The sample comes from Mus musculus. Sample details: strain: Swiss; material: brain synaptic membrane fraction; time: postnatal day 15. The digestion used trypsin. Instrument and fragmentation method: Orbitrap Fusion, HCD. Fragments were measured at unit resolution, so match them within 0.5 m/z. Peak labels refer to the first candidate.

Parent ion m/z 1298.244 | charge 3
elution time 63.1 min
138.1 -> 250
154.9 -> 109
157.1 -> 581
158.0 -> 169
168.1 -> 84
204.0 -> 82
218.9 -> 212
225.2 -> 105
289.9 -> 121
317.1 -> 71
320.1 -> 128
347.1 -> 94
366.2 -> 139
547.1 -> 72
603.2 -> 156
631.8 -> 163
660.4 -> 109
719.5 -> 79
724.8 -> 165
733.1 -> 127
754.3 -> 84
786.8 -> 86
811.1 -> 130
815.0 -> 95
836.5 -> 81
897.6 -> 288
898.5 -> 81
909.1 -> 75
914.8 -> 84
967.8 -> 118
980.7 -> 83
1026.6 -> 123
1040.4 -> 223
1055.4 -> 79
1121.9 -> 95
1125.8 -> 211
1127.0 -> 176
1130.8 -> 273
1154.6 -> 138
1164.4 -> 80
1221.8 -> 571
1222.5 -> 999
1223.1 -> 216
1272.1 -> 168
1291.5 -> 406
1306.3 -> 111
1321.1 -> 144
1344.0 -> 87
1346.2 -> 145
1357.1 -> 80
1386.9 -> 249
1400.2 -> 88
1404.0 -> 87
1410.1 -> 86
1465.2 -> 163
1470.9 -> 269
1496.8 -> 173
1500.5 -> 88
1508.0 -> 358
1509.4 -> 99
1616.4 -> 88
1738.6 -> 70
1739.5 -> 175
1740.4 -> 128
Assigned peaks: 218.9 [b2] | 289.9 [b3] | 347.1 [y3] | 547.1 [b5] | 815.0 [y23³⁺] | 897.6 [y17²⁺] | 980.7 [y9] | 1026.6 [y19²⁺] | 1125.8 [y21-H2O²⁺] | 1221.8 [y23²⁺] | 1222.5 [b22²⁺] | 1344.0 [y25²⁺] | 1496.8 [b28-H2O²⁺] | 1508.0 [y28²⁺] | 1616.4 [y30²⁺] | 1738.6 [y32²⁺]
Peptide call: AM[Oxidation]AQEDSESLEEDSSSEEEDETPAQATPLGRLPQ[Deamidated]AK
Est. probability: 70%